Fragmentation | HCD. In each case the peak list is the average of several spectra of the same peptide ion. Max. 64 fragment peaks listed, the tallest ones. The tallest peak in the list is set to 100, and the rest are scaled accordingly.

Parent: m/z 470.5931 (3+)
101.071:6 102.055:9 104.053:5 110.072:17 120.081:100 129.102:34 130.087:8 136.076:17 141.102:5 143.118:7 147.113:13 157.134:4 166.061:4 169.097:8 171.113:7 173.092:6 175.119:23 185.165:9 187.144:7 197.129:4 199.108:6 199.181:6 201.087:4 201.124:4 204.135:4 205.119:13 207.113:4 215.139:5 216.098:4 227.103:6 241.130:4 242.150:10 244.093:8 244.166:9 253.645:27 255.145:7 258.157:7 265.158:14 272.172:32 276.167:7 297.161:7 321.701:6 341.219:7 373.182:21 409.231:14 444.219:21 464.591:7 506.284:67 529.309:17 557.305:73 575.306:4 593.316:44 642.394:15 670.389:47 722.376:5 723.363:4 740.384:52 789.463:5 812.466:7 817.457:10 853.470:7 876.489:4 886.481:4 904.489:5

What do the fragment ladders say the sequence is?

The neutral mass calculated from the precursor m/z 470.5931 and charge 3+ is 1408.757 Da.

y-ion ladder, read starting at the C-terminus, from H2O plus a proton (19.018):
y1 175.119: +156.101 = R
y2 272.172: +97.053 = P
y3 409.231: +137.059 = H
y4 506.284: +97.053 = P
y5 593.316: +87.032 = S
y6 740.384: +147.068 = F
y7 853.470: +113.086 = L/I
Going from the last y ion to the whole peptide (MH+): 556.29 = a gap that this step does not resolve

b ladder, read from the N-terminal end, beginning with a proton (1.007):
b2 258.157: +257.150 = possibly E + K, or R + T
b3 373.182: +115.025 = tentatively D
b4 444.219: +71.037 = A
b5 557.305: +113.086 = L/I
b6 670.389: +113.084 = L/I
b7 817.457: +147.068 = F
b8 904.489: +87.032 = S

Reading, N- to C-terminus: <gap 257.150><gap 115.025>ALLFSPHPR (unresolved stretches are given as masses). Mass does not tell L from I, so L stands for either.

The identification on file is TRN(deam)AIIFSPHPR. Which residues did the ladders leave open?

257.150 = TR (calculated 257.149)
115.025 = N(deam) (calculated 115.027)
The whole peptide comes to 1408.758 Da, against 1408.757 measured.

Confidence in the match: almost certain, 99%
Matched peaks:
- 110.072: imm(H)
- 120.081: imm(F)
- 175.119: y1
- 205.119: y3++
- 241.130: b2-NH3
- 253.645: y4++
- 255.145: y2-NH3
- 258.157: b2
- 272.172: y2
- 297.161: y5++
- 373.182: b3
- 409.231: y3
- 444.219: b4
- 464.591: prec-H2O+++
- 506.284: y4
- 529.309: a5
- 557.305: b5
- 575.306: y5-H2O
- 593.316: y5
- 642.394: a6
- 670.389: b6
- 722.376: y6-H2O
- 723.363: y6-NH3
- 740.384: y6
- 789.463: a7
- 817.457: b7
- 853.470: y7
- 876.489: a8
- 886.481: b8-H2O
- 904.489: b8